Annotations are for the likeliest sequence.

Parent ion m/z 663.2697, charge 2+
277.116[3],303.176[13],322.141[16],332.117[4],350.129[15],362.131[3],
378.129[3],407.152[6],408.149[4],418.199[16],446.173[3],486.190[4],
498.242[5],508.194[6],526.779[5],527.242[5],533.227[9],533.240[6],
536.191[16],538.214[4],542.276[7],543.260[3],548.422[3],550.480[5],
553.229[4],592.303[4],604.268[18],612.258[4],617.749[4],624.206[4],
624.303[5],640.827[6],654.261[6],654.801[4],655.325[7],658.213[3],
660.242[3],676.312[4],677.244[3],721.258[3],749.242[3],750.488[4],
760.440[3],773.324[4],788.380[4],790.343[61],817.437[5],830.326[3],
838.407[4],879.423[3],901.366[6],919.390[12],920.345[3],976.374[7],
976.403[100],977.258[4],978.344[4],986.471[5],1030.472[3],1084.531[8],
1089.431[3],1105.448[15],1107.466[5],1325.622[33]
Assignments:
303.176: y2
322.141: a2
332.117: b2-H2O
350.129: b2
407.152: b3
418.199: y3
533.227: y4
536.191: b4
553.229: y9²⁺
604.268: y5
654.261: parent-H2O²⁺
773.324: y6-NH3
790.343: y6
901.366: y7-H2O
919.390: y7
976.403: y8
1105.448: y9
What it could be: {"[+57.0215]-YEGEWADDQR": 0.90}
PTMs: carbamidomethylation on the N-terminus | Formula: C56H76N16O22 | Monoisotopic mass: 1324.5320 Da | Precursor mass error: -5.4 ppm | Explained intensity: 59% | Bond coverage: 8 of 9 | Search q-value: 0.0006 | Protein: Radial spoke head 1 homolog (Rsph1, Q8VIG3) | Position in protein: 90-99 | Measured neutral mass: 1324.525 Da | Residues the ladder does not order: Q9-R10

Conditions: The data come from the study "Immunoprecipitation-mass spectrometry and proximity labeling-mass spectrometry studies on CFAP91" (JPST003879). The sample was taken from Mus musculus. Recorded for this sample: method: nanoLC-MS/MS, timsTOF Pro. Proteolytic enzyme: trypsin.